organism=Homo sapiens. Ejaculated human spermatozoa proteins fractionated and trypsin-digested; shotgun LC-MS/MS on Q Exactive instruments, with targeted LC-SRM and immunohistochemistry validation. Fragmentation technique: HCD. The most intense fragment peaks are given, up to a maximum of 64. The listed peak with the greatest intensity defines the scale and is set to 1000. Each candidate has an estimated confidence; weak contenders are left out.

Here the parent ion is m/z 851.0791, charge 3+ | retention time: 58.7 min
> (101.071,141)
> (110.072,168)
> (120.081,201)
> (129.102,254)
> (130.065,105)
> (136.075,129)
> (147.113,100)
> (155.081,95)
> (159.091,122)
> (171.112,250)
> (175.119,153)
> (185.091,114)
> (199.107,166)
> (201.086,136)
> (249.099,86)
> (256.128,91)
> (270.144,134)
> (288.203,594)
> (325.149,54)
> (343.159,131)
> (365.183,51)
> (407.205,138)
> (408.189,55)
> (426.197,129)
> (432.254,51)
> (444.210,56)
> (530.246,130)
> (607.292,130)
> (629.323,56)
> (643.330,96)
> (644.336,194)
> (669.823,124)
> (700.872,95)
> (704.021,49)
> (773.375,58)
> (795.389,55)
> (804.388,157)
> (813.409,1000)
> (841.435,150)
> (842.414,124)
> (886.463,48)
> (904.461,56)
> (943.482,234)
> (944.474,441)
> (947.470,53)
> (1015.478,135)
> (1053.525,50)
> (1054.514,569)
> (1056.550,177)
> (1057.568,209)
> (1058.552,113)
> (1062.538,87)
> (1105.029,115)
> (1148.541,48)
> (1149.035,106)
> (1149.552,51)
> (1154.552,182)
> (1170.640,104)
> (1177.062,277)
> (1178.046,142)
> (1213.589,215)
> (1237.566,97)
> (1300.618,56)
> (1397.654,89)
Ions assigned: 175.119 is y1; 288.203 is y2; 629.323 is y5; 813.409 is y7; 407.205 is y7^2; 1015.478 is y9; 1213.589 is y11; 607.292 is y11^2; 1300.618 is y12; 1397.654 is y13; 1054.514 is y19^2; 1105.029 is y20^2; 1148.541 is y21^2; 1177.062 is y22^2; 199.107 is b2; 256.128 is b3; 343.159 is b4; 444.210 is b5; 1154.552 is b11; 669.823 is b13^2; 804.388 is b16^2; 795.389 is y7-H2O; 325.149 is b4-H2O; 426.197 is b5-H2O; 171.112 is a2; 155.081 is internal PG; 185.091 is internal PS; 270.144 is internal PTA; 159.091 is Imm-W; 1149.035 is y21^2+i
Proposed peptide: TPGSTPSRWPSPSPTAMPSPEDLR
Probability correct: 0.99
Could also be: none
Mods: none | Theoretical neutral mass: 2550.2173 Da | Bond coverage: 13 of 23 | Residues whose order the peaks leave open: T1-P2, P6-S11, P14-T15, P18-S19, P20-D22